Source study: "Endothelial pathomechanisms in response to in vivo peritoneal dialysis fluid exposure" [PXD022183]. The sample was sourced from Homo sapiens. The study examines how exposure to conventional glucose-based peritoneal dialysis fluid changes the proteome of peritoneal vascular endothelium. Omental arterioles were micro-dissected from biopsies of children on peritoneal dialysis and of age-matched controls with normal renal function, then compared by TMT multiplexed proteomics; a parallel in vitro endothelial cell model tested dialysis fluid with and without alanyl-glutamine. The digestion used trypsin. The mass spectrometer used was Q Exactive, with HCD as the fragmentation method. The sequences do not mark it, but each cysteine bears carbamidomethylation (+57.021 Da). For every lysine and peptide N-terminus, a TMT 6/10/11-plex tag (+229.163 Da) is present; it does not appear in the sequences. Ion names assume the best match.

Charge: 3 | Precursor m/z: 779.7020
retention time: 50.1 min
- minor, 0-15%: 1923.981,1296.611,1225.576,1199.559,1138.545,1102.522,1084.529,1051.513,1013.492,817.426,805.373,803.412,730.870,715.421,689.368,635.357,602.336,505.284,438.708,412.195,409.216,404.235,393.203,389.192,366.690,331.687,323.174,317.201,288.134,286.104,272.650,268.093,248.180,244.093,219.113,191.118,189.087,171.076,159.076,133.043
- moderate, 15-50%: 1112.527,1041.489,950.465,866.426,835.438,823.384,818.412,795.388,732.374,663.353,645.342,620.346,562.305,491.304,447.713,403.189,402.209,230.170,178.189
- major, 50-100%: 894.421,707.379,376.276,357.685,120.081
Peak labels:
120.081	imm. F
133.043	imm. C(cam)
159.076	int(TG)
171.076	int(ST-H2O)
189.087	int(ST)
191.118	int(AF-CO)
219.113	int(AF)
230.170	tag ion
244.093	int(DQ)
317.201	b1
376.276	y1
404.235	b2
409.216	y5-H2O++
491.304	y2
505.284	b3
562.305	b4
602.336	y3-H2O
620.346	y3
635.357	a5
645.342	b5-H2O
663.353	b5
689.368	y4-H2O
707.379	y4
795.388	a6
805.373	b6-H2O
817.426	y5-H2O
818.412	y5-NH3
823.384	b6
835.438	y5
866.426	a7
894.421	b7
950.465	y6
1013.492	a8
1041.489	b8
1051.513	y7
1084.529	a9
1112.527	b9
1138.545	y8
1199.559	b10
1225.576	y9
1296.611	y10
Leading candidate: SSTGTCAFASSTDQSEDK (prob. 99%)
Molecular formula: C89[13C]8H155N23[15N]2O39S
Precursor mass error: -0.1 ppm
Backbone bonds with an ion: 17 of 17
Source protein: BTB/POZ domain-containing protein KCTD12 (KCTD12, Q96CX2)
Residues: 295-312
Precursor neutral mass: 2336.084 Da
Residues whose order the peaks leave open: none